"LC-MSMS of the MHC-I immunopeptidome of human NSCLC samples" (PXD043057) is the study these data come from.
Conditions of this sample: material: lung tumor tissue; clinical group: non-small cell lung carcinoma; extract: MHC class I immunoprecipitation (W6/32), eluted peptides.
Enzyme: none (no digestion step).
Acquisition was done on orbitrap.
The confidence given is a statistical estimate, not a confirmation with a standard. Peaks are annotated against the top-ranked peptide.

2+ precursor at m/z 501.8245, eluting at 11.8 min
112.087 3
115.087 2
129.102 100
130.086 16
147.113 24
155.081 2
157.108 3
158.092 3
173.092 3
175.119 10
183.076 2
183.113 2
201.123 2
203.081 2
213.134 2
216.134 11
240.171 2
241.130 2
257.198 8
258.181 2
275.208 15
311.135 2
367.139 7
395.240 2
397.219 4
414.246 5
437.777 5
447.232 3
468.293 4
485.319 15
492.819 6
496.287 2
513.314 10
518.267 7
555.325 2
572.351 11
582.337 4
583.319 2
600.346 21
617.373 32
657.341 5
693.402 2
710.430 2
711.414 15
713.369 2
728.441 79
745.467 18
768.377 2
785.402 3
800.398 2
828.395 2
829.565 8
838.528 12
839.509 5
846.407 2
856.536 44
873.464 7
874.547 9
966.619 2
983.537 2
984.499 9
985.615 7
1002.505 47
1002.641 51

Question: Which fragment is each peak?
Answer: 147.113 -> y1+ +K, 275.208 -> y2+ +K, 414.246 -> b4+, 513.314 -> b5+ +V, 600.346 -> b6+ +S, 728.441 -> b7+ +K, 856.536 -> b8+ +K, 129.102 -> y1-H2O+, 130.086 -> y1-NH3+, 257.198 -> y2-H2O+, 258.181 -> y2-NH3+, 241.130 -> b2-NH3+, 397.219 -> b4-NH3+, 496.287 -> b5-NH3+, 582.337 -> b6-H2O+, 583.319 -> b6-NH3+, 710.430 -> b7-H2O+, 711.414 -> b7-NH3+, 838.528 -> b8-H2O+, 839.509 -> b8-NH3+, 485.319 -> a5+, 572.351 -> a6+, 492.819 -> prec-H2O++, 1002.641 -> prec+, 112.087 -> imm. R-NH3

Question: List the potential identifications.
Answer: RTVGVSKKK
Posterior probability: 99%
Also possible: none found
Probable co-eluting peptide: EAQRANASR, 2+, precursor 501.76. Ions: 175.119 -> y1+, 447.232 -> y4+, 518.267 -> y5+, 828.395 -> b8+, 873.464 -> y8+